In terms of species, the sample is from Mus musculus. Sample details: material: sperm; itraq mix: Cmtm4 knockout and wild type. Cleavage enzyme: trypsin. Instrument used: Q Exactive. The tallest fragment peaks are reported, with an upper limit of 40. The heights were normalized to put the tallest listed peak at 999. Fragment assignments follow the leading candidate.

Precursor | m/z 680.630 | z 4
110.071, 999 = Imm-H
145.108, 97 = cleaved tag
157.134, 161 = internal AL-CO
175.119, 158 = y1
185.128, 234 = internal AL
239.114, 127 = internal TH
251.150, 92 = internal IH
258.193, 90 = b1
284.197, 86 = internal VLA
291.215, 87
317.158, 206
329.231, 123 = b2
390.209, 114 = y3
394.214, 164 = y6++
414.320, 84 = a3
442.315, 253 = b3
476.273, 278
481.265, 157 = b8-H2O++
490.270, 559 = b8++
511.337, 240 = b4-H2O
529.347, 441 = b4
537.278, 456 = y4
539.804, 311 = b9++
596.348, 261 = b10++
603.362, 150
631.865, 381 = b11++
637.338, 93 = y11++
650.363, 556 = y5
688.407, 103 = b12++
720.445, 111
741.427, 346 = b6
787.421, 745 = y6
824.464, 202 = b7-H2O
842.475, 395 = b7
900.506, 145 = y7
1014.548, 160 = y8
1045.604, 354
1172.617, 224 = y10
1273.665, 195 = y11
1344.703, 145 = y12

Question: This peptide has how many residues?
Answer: A total of 24 residues.

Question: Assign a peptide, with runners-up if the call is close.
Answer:
- [+144.1021]-LALSPDTHVLALATGTNIHLFNTR (confident, 99%)

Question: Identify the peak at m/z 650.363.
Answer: m/z 650.363, ion y5, the last 5 residues (LFNTR), charge 1+.

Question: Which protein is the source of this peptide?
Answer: Transducin beta-like protein 2 (Tbl2, Q9R099), residues 332 to 355.

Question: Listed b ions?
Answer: b1, b2, b3, b4, b6, b7, b8, b9, b10, b11 and b12.